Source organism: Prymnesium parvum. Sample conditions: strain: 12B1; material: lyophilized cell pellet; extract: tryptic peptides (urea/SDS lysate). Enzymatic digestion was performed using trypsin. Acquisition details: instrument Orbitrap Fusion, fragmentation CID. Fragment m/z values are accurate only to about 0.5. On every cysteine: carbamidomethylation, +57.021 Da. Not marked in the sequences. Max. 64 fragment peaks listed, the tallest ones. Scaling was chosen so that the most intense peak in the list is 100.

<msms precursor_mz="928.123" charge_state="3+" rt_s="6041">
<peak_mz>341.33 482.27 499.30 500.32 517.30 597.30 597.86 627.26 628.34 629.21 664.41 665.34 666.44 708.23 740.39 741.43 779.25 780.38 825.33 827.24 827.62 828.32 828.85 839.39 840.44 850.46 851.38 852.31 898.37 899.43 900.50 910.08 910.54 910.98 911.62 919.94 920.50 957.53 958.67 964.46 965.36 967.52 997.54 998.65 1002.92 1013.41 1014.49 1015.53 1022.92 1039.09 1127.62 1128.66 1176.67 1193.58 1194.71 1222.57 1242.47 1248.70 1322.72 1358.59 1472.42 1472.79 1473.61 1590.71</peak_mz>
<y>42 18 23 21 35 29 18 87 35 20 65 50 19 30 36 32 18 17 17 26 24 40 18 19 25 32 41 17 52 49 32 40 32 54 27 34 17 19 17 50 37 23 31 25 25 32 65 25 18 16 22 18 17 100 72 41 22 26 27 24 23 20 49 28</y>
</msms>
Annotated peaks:
341.33: y3+
627.26: y6+
740.39: y7+
839.39: y8+
910.54: y9+
997.54: y10+
499.30: y10++
1193.58: y12+
597.30: y12++
910.08: y18++
1002.92: y20++
708.23: b6+
779.25: b7+
850.46: b8+
964.46: b9+
1176.67: y12-NH3+
628.34: y6+ 13C
965.36: b9+ 13C
998.65: y10+ 13C
1194.71: y12+ 13C
Potential peptides:
- WYSEAAAANPSVDVQPVSAVLGDNPPK	high
Modified residues: none; Molecular formula: C124H188N32O41; Intensity explained: 38%; Bond coverage: 11 of 26; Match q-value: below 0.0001; From protein: Arf-GAP domain-containing protein (AB1Y20_007531, A0AB34IXX8); Neutral mass: 2781.347 Da